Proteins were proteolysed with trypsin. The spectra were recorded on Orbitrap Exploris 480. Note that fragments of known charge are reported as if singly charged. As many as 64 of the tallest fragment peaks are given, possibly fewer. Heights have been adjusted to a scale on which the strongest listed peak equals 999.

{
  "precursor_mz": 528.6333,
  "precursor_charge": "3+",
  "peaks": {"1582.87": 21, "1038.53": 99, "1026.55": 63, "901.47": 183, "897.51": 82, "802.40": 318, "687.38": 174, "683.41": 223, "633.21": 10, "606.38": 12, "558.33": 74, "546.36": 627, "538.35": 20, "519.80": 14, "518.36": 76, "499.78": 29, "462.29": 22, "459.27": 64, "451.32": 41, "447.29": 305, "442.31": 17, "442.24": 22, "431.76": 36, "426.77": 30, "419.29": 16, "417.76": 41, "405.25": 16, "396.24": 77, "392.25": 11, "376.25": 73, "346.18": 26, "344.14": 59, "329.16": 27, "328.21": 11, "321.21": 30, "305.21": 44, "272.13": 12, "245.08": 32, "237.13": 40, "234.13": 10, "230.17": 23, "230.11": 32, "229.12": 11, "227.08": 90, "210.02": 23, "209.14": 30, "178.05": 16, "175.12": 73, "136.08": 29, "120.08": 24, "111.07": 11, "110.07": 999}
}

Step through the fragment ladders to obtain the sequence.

The precursor at m/z 528.6333, charge 3+, has a neutral mass of 1582.878 Da.

The y series goes from the C-terminus, and its starting value is water plus a proton (19.018):
y1 175.12: +156.10 = R
y3 346.18: +171.06 = a gap that could be G + N
y4 459.27: +113.09 = L/I
y5 558.33: +99.06 = V
y6 687.38: +129.05 = E
y7 802.40: +115.02 = D
y8 901.47: +99.07 = V
y9 1038.53: +137.06 = H
From the last y ion to the intact peptide (MH+): 545.36 = a gap that could be L/I + Q, after taking off the terminal +304.21

b ladder, starting at 1.007 for a proton, read from the N-terminus:
b1 376.25: +375.24 = A with the terminal +304.21
b2 447.29: +71.04 = A
b3 546.36: +99.07 = V
b4 683.41: +137.05 = H
b6 897.51: +214.10 = a gap that could be D + V
b7 1026.55: +129.04 = E

Combined: [TMTpro]-AAVHVDEVL<gap 171.06>R. These steps give only the mass of each gap. L stands for leucine or isoleucine, which have the same mass.

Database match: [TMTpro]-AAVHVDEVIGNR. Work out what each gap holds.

GN weighs 171.064, for the gap of 171.06.
Peptide mass: 1582.875 Da (calculated).

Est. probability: 0.99
Marked peaks:
110.07 Imm-H
175.12 y1
209.14 VH-CO internal
229.12 EV internal
237.13 VH internal
245.08 DE internal
272.13 y2-NH3
305.21 intact tag
329.16 y3-NH3
344.14 VDE internal
346.18 y3
376.25 b1
419.29 a2
442.24 y4-NH3
447.29 b2
459.27 y4
518.36 a3
546.36 b3
558.33 y5
683.41 b4
687.38 y6
802.40 y7
897.51 b6
901.47 y8
1026.55 b7
1038.53 y9